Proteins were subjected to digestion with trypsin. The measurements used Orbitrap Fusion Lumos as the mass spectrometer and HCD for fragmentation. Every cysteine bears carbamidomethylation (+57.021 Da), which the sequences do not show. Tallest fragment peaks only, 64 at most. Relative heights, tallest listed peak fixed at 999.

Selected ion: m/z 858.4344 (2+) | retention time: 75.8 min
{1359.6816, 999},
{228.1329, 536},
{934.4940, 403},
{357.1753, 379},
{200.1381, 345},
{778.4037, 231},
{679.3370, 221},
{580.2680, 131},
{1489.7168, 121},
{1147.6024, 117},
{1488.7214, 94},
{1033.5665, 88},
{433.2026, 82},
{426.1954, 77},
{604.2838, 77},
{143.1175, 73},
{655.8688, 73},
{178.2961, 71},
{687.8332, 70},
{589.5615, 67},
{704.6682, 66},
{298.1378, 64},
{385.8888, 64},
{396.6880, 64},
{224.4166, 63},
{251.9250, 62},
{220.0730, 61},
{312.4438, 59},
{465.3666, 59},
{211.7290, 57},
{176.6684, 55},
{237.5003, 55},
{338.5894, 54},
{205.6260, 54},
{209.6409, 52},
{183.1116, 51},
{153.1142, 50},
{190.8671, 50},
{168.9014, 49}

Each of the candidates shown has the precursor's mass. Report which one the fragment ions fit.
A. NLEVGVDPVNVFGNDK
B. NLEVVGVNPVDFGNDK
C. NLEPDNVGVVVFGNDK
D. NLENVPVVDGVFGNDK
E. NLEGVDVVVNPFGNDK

NLEPDNVGVVVFGNDK, labeled C. Ion matches (b and y): 7 for A, 6 for B, 11 for C, 8 for D and 6 for E.

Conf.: very high, 99%
Matched peaks:
200.1381,a2
228.1329,b2
357.1753,b3
426.1954,PDNV internal
433.2026,y4
580.2680,y5
679.3370,y6
778.4037,y7
934.4940,y9
1033.5665,y10
1147.6024,y11
1359.6816,y13
1488.7214,y14
1489.7168,y14 M+1